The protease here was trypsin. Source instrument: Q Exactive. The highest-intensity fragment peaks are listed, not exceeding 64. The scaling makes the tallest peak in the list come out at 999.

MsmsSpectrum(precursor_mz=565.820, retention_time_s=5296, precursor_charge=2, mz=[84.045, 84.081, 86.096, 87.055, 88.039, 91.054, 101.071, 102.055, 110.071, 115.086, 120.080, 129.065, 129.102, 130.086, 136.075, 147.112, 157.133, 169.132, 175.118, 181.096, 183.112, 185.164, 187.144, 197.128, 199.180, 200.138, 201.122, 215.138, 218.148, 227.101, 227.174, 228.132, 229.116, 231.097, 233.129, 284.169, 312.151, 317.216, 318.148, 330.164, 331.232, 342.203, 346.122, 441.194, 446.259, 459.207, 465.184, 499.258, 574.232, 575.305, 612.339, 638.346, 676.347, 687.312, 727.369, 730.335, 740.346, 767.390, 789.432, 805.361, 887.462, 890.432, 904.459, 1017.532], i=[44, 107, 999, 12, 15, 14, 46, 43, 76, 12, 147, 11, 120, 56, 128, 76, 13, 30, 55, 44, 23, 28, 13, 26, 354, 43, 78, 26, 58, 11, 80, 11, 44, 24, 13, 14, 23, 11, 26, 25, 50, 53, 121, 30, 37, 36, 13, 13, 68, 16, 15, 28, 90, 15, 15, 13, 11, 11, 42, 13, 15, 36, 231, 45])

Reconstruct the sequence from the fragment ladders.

Since the precursor at m/z 565.820 has charge 2+, its neutral mass is 1129.625 Da.

For the y series, read from the C-terminus and start from water plus a proton (19.018):
y1 147.112: +128.094 = K
y2 218.148: +71.036 = A
y3 331.232: +113.084 = L/I
y4 446.259: +115.027 = D
y5 575.305: +129.046 = E
y6 676.347: +101.042 = T
y7 789.432: +113.085 = L/I
y8 904.459: +115.027 = D
How far from the last y ion to MH+? 226.17 = tentatively L/I + L/I

b ions read from the N-terminal end; the starting point is a proton (1.007):
b2 227.174: +226.167 = tentatively L/I + L/I
b3 342.203: +115.029 = D

These singly charged ions give only part of the sequence: {226.167}DLTEDLAK. Any L could be I.

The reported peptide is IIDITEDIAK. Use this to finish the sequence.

226.167: II, 226.168 by calculation
Its calculated mass is 1129.623 Da, and the precursor gives 1129.625.

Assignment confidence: 0.99
Ion assignments: immonium E-H2O 84.045 | immonium K-NH3 84.081 | immonium L/I 86.096 | immonium D 88.039 | immonium E 102.055 | y1-H2O 129.102 | y1-NH3 130.086 | y1 147.112 | int. IT-CO 187.144 | int. IT-H2O 197.128 | a2 199.180 | y2-H2O 200.138 | y2-NH3 201.122 | int. IT 215.138 | y2 218.148 | b2 227.174 | int. ID 229.116 | int. TE 231.097 | y6-NH3²⁺ 330.164 | y3 331.232 | b3 342.203 | int. TED 346.122 | y4 446.259 | int. DITE 459.207 | y5 575.305 | y6 676.347 | y7 789.432 | y8 904.459